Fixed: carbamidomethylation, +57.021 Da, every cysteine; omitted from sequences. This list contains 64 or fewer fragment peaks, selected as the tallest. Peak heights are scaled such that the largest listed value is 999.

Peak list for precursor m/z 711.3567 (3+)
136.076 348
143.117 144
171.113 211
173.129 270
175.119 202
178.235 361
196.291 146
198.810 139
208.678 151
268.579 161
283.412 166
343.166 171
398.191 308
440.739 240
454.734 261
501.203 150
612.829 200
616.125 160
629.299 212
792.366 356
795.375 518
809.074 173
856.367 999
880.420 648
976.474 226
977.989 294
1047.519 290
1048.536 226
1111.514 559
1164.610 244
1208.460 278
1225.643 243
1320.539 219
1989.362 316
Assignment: IGAQSSNHLIAAIYNEQM[+15.9949]R
Certainty: 0.90
Explained intensity: 46%
Bond coverage: 6 of 18
Organism: Trichoplusia ni
Order not shown by the fragments: I1-G2, A3-H8, A11-I13, Y14-M18
Annotation:
- 175.119: y1
- 856.367: y6
- 1111.514: y9
- 171.113: b2
- 795.375: b8
- 398.191: b8++
- 454.734: b9++
- 629.299: y5-CH4SO
- 792.366: y6-CH4SO
- 1047.519: y9-CH4SO
- 143.117: a2
- 136.076: imm Y

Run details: The study covers Spodoptera frugiperda and Trichoplusia ni. Conditions of this sample: strain: High Five; material: cells; extract: tryptic peptides, high pH reversed-phase prefractionated; method: MaxQuant Andromeda peak list, HCD FTMS. The digesting enzyme was trypsin. Multiply charged fragments may be listed at their singly charged m/z, since the data were charge-deconvoluted.